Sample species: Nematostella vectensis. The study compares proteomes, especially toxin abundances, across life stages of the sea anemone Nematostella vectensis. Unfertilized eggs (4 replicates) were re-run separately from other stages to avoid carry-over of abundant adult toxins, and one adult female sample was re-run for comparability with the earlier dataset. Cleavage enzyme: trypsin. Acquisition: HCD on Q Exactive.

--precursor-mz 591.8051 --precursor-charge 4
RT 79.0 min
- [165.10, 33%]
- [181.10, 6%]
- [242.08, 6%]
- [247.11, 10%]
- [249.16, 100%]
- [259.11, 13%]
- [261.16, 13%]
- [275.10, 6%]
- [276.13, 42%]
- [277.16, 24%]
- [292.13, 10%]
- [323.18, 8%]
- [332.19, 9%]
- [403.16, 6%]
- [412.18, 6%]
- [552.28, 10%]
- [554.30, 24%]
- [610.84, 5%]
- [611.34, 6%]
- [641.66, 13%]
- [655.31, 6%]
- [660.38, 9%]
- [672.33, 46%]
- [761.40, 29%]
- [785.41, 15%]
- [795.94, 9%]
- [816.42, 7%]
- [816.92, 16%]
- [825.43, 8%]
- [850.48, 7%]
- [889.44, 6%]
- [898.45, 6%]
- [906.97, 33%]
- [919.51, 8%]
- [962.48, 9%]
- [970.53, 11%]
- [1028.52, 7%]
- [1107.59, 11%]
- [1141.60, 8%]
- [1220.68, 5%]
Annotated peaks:
- 261.16: y2 +NK
- 332.19: y3 +A
- 672.33: y6 +PNE
- 785.41: y7 +I
- 970.53: y8 +K(cam)
- 1107.59: y9 +H
- 554.30: y9²⁺
- 1220.68: y10 +I
- 610.84: y10²⁺
- 660.38: y11²⁺ +V
- 761.40: y13²⁺ +SD
- 825.43: y14²⁺ +Q
- 906.97: y15²⁺ +Y
- 277.16: b2 +YI
- 552.28: b4 +FQ
- 655.31: y6-NH3
- 816.42: y14-H2O²⁺
- 816.92: y14-NH3²⁺
- 898.45: y15-NH3²⁺
- 962.48: y16-NH3²⁺
- 249.16: a2
- 276.13: internal-FQ
- 292.13: internal-QY
- 323.18: internal-HK(cam)
- 412.18: internal-PNEA
- 611.34: y10²⁺ M+1
Possible peptides: {"YIFQYQSDVIHK(cam)IPNEANK": "leaning", "YIFQYQSDVIH(cam)KIPNEANK": "doubtful"}
The peaks do not settle the modification site.
Species: Nematostella vectensis